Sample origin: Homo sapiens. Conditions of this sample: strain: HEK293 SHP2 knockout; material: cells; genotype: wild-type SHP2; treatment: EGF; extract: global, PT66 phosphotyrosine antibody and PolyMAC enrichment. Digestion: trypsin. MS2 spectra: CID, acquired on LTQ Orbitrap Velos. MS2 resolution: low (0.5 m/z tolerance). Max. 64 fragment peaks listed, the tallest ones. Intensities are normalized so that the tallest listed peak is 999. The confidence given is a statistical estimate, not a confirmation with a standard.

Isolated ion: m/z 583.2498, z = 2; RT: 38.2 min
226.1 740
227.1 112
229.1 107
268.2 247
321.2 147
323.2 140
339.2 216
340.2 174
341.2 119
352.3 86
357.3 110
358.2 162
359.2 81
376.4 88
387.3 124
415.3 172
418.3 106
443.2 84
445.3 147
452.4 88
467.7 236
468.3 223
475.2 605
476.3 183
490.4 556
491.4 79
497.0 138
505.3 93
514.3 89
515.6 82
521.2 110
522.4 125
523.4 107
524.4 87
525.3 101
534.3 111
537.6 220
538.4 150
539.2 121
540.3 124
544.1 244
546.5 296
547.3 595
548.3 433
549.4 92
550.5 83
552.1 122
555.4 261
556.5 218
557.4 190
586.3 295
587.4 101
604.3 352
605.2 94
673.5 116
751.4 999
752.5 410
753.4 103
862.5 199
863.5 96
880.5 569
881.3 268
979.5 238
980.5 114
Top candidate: VSVEFEGY(ph)R
ID confidence: confident, 99%
Modified residues: phosphorylation on Y8
Formula: C49H73N12O19P
Error: -0.2 ppm
Bonds covered: 6 of 8
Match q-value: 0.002
Protein: tRNA (guanine(27)-N(2))-dimethyltransferase (TRMT1L, Q7Z2T5)
Residues the ladder does not order: V1-S2, Y8-R9
Identified fragments: 268.2 (b3-H2O), 376.4 (y5 2+), 415.3 (b4), 418.3 (y2), 475.2 (y3), 476.3 (y3 13C), 490.4 (y7 2+), 586.3 (y4-H2O), 587.4 (y4-H2O 13C), 604.3 (y4), 605.2 (y4 13C), 673.5 (b6-H2O), 751.4 (y5), 752.5 (y5 13C), 880.5 (y6), 881.3 (y6 13C), 979.5 (y7), 980.5 (y7 13C)